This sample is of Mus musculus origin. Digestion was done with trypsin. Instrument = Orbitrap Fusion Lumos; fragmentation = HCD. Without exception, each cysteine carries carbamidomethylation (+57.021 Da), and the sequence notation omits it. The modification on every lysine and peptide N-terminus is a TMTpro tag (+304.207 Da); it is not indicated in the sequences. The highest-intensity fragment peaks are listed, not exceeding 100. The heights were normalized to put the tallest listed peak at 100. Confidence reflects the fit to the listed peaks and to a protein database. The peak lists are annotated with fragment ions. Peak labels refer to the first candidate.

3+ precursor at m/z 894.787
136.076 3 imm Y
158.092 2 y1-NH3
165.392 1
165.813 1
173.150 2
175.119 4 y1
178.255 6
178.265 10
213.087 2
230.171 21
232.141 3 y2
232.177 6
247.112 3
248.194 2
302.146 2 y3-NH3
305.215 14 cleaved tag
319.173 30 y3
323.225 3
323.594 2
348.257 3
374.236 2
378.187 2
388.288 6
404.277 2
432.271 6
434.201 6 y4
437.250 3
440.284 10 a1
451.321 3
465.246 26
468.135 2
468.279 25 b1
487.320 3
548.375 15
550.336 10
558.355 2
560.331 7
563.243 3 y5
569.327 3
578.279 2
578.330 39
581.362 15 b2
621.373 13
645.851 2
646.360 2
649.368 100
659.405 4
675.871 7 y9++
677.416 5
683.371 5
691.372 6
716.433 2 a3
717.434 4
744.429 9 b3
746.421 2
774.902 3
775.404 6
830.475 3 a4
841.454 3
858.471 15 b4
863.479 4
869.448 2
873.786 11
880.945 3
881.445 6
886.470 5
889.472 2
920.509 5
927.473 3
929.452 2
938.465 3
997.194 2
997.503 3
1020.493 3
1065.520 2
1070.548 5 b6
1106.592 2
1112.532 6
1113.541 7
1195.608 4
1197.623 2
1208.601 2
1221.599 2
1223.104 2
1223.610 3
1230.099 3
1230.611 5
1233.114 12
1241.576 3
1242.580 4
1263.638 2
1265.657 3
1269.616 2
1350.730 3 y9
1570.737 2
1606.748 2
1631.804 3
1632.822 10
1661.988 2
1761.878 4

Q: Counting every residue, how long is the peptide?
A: Length: 17 residues.

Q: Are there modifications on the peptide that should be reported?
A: Yes (oxidation on M7).

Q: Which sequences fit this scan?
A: YLYNPDM[+15.9949]DNQKLEDSGR 99%
Probably mixed in: YTNWGADEPK [z=2] - 451.32 (y1); 548.38 (y2); 569.33 (b2); 677.42 (y3); 683.37 (b3); 863.48 (y5); 869.45 (b4); 920.51 (y6); 997.50 (b6); 1112.53 (b7); 1241.58 (b8)